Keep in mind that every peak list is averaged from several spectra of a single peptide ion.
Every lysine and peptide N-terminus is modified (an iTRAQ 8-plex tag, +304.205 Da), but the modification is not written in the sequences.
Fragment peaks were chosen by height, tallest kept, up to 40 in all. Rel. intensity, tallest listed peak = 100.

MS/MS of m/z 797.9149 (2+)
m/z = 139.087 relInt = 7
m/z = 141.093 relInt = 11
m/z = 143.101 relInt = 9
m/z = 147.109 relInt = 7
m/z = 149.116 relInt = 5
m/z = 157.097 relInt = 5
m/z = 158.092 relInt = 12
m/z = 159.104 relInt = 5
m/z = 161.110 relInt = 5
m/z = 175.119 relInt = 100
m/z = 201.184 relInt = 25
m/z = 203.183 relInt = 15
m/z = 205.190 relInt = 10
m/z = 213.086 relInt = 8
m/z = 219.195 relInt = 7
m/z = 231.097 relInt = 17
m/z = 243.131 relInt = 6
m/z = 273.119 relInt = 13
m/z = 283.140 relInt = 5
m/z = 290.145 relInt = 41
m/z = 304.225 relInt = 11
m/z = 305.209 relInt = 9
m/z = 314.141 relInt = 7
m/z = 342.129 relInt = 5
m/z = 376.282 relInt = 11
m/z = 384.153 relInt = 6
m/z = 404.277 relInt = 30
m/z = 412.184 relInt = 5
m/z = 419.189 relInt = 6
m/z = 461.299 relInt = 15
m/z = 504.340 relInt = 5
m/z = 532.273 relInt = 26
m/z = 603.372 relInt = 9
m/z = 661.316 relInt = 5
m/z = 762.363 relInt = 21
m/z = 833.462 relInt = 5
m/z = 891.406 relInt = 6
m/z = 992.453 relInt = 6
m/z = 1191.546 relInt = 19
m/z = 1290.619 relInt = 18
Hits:
#1 VGAATETELEDR | near certain, 99%
Molecular formula: C59[13C]7H111N18[15N]O26 | Stretches of unproven order: none
Matched peaks: 175.119 -> y1, 290.145 -> y2, 404.277 -> b1, 532.273 -> y4, 762.363 -> y6, 1191.546 -> y11, 231.097 -> int(TE), 461.299 -> b2, 273.119 -> y2-NH3, 158.092 -> y1-NH3, 376.282 -> a1, 305.209 -> intact tag, 603.372 -> b4, 213.086 -> int(TE-H2O), 992.453 -> y8, 243.131 -> int(EL), 419.189 -> y3, 891.406 -> y7, 504.340 -> a3, 661.316 -> y5, 833.462 -> b6

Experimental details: The biological source of the sample is Arabidopsis thaliana. Frag. method: HCD.